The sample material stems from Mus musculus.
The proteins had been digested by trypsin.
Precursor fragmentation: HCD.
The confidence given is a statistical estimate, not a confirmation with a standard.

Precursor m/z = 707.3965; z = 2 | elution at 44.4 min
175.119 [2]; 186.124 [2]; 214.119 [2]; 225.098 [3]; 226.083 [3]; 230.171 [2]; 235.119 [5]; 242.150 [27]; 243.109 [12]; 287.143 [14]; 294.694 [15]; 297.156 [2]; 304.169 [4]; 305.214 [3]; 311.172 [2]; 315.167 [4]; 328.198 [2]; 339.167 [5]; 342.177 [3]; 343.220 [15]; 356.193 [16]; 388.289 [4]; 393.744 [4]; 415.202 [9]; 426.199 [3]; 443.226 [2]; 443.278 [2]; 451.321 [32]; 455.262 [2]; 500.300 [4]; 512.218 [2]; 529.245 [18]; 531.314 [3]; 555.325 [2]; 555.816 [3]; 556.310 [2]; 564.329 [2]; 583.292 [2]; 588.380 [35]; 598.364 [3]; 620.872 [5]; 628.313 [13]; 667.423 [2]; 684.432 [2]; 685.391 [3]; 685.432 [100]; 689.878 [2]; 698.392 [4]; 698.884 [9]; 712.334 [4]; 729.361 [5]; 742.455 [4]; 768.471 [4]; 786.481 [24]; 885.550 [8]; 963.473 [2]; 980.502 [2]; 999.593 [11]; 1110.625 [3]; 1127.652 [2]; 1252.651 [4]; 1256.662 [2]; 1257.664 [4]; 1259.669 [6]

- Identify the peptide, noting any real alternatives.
  (+42.01)-MLQNVTPHK(+304.21)
ID confidence: secure

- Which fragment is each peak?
  451.321 = y1; 588.380 = y2; 685.432 = y3; 786.481 = y4; 393.744 = y4^2+; 885.550 = y5; 443.278 = y5^2+; 999.593 = y6; 500.300 = y6^2+; 1127.652 = y7; 564.329 = y7^2+; 620.872 = y8^2+; 287.143 = b2; 415.202 = b3; 529.245 = b4; 628.313 = b5; 729.361 = b6; 963.473 = b8; 667.423 = y3-18; 768.471 = y4-18; 1110.625 = y7-17; 555.325 = y7-18^2+; 555.816 = y7-17^2+; 512.218 = b4-17; 712.334 = b6-17; 698.392 = precursor-18^2+; 698.884 = precursor-17^2+; 186.124 = int. NV-28; 214.119 = int. NV; 235.119 = int. PH; 242.150 = int. LQ; 243.109 = int. QN; 297.156 = int. NVT-18; 315.167 = int. NVT; 342.177 = int. QNV; 356.193 = int. LQN; 443.226 = int. QNVT; 455.262 = int. LQNV; 305.214 = intact tag